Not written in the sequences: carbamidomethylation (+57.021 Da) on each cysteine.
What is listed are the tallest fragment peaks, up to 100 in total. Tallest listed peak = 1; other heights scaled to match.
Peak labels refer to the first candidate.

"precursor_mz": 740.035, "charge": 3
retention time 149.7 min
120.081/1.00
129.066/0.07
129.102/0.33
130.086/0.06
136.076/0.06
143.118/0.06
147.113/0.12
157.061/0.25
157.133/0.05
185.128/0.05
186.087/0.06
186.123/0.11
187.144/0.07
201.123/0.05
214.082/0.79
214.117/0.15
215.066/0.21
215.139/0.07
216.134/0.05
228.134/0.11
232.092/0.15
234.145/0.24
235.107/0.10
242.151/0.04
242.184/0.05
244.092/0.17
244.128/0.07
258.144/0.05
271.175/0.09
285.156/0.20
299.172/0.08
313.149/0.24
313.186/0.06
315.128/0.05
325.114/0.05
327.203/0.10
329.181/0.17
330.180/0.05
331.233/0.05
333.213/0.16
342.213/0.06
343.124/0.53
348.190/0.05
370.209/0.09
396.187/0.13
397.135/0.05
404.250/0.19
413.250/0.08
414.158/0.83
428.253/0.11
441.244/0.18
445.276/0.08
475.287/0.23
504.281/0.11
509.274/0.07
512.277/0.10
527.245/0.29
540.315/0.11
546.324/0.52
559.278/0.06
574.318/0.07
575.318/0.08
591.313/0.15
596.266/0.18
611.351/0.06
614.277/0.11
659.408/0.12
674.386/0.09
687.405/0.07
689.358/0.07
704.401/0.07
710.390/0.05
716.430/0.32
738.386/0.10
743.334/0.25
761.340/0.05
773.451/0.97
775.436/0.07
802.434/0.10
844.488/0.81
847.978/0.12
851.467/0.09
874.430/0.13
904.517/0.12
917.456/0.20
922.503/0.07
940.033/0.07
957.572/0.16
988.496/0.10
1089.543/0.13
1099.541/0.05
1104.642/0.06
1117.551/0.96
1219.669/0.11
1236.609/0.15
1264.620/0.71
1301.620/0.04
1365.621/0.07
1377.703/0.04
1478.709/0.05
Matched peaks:
- 147.11: y1+
- 331.23: y3+
- 445.28: y4+
- 574.32: y5+
- 687.41: y6+
- 802.43: y7+
- 917.46: y8+
- 988.50: y9+
- 1089.54: y10+
- 1365.62: y12+
- 1478.71: y13+
- 157.06: b2+
- 214.08: b3+
- 313.15: b4+
- 129.10: y1-H2O+
- 130.09: y1-NH3+
- 242.18: y2-H2O+
- 428.25: y4-NH3+
- 1301.62: y12-CH4SO+
- 396.19: b5-H2O+
- 509.27: b6-H2O+
- 129.07: a2+
- 186.09: a3+
- 285.16: a4+
Suggested sequence: (+27.99)-GAGVTLNVLEM(+15.99)TADDLENALK
Estimated probability: 90%
Backbone bonds with an ion: 14 of 20; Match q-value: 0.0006; Neutral mass: 2217.083 Da; Stretches of unproven order: G1-A2, T5-V8, E10-M11, A19-L20

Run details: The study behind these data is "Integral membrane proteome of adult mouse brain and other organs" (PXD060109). Origin (species): Mus musculus. Cleavage enzyme: trypsin.